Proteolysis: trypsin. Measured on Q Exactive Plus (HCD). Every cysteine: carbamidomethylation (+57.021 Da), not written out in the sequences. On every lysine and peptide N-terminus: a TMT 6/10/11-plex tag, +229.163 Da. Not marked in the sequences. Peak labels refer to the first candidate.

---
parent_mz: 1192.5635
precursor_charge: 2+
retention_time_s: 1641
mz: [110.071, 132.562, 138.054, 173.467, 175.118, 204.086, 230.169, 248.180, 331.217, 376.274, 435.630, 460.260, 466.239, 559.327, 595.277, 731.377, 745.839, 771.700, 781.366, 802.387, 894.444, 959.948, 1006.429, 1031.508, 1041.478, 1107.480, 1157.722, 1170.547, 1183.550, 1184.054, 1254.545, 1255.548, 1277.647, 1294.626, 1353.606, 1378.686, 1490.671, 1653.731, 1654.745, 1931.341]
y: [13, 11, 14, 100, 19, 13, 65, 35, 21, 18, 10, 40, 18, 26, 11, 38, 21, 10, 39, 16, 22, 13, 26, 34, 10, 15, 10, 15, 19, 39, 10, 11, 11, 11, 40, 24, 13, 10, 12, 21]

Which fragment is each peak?
y1 (175.118) | y3 (466.239) | y4 (595.277) | y5 (781.366) | y6 (894.444) | y7 (1031.508) | y9 (1277.647) | y10 (1378.686) | y12 (1653.731) | b1 (331.217) | b2 (460.260) | b3 (559.327) | b5 (731.377) | b7 (1006.429) | b8 (1107.480) | b9 (1254.545) | b10 (1353.606) | b11 (1490.671) | b11 2+ (745.839) | b12 2+ (802.387) | b14 2+ (959.948) | b15 2+ (1041.478) | parent-H2O 2+ (1183.550) | parent-NH3 2+ (1184.054) | Imm-H (110.071) | whole tag (230.169) | b9 M+1 (1255.548) | y12 M+1 (1654.745)

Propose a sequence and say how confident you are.
TEVGDCDTFVHIWEYQR, 99%

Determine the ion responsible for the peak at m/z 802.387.
The m/z 802.387 peak is b12 2+, meaning the first 12 residues (TEVGDCDTFVHI), charge 2+.

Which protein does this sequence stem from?
NIPSNAP domain-containing protein (CTHT_0010700, G0S0N9, Chaetomium thermophilum), residues 186 to 202.

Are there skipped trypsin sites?
No.

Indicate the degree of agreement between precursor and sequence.
The m/z should be 1192.5626 in theory, so the error is +0.8 ppm.